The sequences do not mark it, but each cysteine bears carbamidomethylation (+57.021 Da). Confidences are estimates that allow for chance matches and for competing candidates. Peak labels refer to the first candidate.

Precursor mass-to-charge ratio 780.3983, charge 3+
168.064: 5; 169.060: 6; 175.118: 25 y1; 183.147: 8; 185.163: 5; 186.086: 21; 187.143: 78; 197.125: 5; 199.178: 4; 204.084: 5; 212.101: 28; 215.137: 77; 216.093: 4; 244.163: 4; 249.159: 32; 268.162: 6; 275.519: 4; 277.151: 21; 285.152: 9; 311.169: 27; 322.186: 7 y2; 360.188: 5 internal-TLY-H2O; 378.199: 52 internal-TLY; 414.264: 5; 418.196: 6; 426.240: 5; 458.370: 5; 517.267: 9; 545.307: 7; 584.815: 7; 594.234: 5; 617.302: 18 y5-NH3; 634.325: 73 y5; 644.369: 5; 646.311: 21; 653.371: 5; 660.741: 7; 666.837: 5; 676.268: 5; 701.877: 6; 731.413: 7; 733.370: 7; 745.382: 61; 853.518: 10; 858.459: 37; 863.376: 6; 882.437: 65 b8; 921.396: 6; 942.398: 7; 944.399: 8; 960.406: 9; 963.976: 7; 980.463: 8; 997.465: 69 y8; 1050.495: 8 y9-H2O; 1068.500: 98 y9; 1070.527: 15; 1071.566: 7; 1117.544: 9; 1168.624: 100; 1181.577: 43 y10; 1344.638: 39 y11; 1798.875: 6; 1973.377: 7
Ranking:
1. TFVSAM[Oxidation]KTLYLADTFPTNFR [90%]
Mass error: +2.7 ppm
Backbone bonds with an ion: 8 of 19
Measured neutral mass: 2338.173 Da
Residues whose order the peaks leave open: T1-T8, D13-F15, P16-N18
Probably co-isolated: GQVFDQNGNPLPNVIVEVQDR/3 at m/z 780.06, with 186.086 (b2), 285.152 (b3), 517.267 (y4), 646.311 (y5), 745.382 (y6), 858.459 (y7), 960.406 (b9), 1071.566 (y9), 1168.624 (y10)

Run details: Sample: Homo sapiens. Sample conditions: material: urine; method: MStern blot, Q Exactive, 75 min gradient, DDA. Method used for fragmentation: HCD.